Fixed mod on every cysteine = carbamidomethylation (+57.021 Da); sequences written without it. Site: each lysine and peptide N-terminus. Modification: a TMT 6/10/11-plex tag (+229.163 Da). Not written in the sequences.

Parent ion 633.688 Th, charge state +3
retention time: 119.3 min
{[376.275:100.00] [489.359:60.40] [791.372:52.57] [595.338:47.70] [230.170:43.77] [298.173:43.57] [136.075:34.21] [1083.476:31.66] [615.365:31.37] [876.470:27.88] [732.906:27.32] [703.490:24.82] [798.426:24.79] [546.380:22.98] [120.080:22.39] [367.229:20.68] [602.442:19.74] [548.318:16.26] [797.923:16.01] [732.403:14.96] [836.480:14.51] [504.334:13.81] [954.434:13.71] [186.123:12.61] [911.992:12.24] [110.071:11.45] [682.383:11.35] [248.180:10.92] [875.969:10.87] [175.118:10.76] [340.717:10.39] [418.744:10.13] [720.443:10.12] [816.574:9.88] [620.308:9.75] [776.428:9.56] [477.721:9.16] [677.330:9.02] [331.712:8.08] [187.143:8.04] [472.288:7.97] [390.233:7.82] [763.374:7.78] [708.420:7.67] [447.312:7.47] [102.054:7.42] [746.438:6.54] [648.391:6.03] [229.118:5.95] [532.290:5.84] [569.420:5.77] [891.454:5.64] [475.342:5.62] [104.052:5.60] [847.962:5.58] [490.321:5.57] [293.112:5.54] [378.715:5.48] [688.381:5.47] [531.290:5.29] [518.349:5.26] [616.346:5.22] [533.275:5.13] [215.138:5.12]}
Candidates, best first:
1. SDTSGNYEITLLK - 0.99
Mods: only the fixed ones
Formula: C78[13C]8H141N17[15N]2O28
Intensity explained: 41%
Cleavages seen: 10 of 12
Protein match: Annexin (ANXA3, A0ABI7Z9A7)
Protein positions: 451-463
Species: Felis catus
Neutral mass: 1898.042 Da
Order taken from the database: S1-T3
Explained peaks: immonium E = 102.054, immonium Y = 136.075, intact tag = 230.170, y1+ = 376.275, y2+ = 489.359, b3+ = 533.275, y3+ = 602.442, b4+ = 620.308, b5+ = 677.330, y4+ = 703.490, a6+ = 763.374, b6+ = 791.372, y5+ = 816.574, b7+ = 954.434, b8+ = 1083.476

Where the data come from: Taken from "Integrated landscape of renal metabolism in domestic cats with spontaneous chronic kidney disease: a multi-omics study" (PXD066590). Organism(s): Felis catus. Experimental condition: material: kidney cortex. Protease used: trypsin. The mass spectrometer was Orbitrap Fusion Lumos.